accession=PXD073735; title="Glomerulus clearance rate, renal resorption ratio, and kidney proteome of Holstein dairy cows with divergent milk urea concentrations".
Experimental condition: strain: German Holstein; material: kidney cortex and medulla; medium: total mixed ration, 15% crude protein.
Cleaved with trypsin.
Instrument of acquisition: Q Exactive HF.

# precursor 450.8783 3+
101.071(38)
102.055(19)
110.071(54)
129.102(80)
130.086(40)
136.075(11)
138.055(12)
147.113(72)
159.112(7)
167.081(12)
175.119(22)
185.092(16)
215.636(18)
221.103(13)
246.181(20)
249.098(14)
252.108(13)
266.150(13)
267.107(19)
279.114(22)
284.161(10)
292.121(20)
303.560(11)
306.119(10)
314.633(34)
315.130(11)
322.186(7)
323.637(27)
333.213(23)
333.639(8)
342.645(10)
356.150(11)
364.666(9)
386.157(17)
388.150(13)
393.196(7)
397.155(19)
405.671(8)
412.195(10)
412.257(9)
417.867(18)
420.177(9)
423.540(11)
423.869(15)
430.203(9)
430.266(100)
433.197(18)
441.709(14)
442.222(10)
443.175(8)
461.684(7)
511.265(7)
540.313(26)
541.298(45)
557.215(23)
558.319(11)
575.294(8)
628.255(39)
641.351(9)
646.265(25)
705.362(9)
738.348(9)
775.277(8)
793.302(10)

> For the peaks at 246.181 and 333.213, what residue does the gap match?
Gap 87.032: serine (S), residue mass 87.032.

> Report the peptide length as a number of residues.
It contains 12 residues.

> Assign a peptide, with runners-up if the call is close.
EHHGNAM[Oxidation]QPSVK
Est. probability: 99%

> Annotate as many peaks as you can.
147.113	y1
246.181	y2
333.213	y3
430.266	y4
215.636	y4^2
558.319	y5
705.362	y6
267.107	b2
646.265	b6
323.637	b6^2
793.302	b7
397.155	b7^2
129.102	y1-H2O
130.086	y1-NH3
412.257	y4-H2O
540.313	y5-H2O
541.298	y5-NH3
249.098	b2-H2O
386.157	b3-H2O
443.175	b4-H2O
557.215	b5-H2O
279.114	b5-H2O^2
628.255	b6-H2O
314.633	b6-H2O^2
388.150	b7-H2O^2
102.055	a1
167.081	internal-PS-H2O
185.092	internal-PS
266.150	internal-PSV-H2O
284.161	internal-PSV
101.071	imm Q
110.071	imm H

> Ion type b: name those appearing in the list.
b2, b6 and b7.

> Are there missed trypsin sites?
No.

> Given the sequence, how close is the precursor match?
m/z calculated: 450.8788. Resulting error: -1.2 ppm.

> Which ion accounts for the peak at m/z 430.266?
The peak at m/z 430.266 belongs to y4, i.e. the last 4 residues (PSVK), charge 1+.